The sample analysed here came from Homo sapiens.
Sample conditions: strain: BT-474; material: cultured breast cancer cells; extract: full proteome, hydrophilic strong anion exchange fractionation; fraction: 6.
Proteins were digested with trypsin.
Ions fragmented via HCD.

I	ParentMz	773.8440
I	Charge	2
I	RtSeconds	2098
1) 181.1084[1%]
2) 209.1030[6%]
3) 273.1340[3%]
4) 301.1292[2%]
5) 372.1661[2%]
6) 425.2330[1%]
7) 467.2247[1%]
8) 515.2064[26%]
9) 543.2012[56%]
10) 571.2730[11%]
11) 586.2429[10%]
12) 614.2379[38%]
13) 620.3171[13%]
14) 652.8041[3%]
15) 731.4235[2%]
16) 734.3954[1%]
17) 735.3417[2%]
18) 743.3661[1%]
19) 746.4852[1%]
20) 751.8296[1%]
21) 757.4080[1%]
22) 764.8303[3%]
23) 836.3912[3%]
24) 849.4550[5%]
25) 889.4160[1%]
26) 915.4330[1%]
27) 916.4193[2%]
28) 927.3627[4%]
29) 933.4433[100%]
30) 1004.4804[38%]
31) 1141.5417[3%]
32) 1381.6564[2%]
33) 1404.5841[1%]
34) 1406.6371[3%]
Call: (pyro)-QMYHAPTDC(cam)ATIR
Reliability: 99%
PTMs: cyclisation to pyroglutamate on the N-terminus and carbamidomethylation on C9
Calculated mass: 1545.6704 Da
Precursor error: +1.9 ppm
Share of listed intensity explained: 94%
Backbone bonds with an ion: 7 of 12
From protein: E3 ubiquitin-protein ligase ARIH2 (ARIH2, O95376)
Taxon: Homo sapiens
Neutral mass: 1545.673 Da
Order not fixed by the main ion series: Q1-M2, C9-R13
Peak assignments: 933.44 y_8, 543.20 b_4, 1004.48 y_9, 614.24 b_5, 515.21 a_4, 620.32 y_5, 571.27 y_10^2, 586.24 a_5, 209.10 internal-HA, 927.36 b_8, 764.83 parent-18^2, 836.39 y_7, 652.80 y_11^2, 273.13 internal-YH-28, 1141.54 y_10, 735.34 y_6, 301.13 internal-YH, 372.17 internal-YHA, 916.42 y_8-17, 915.43 y_8-18, 181.11 internal-HA-28, 467.22 y_8^2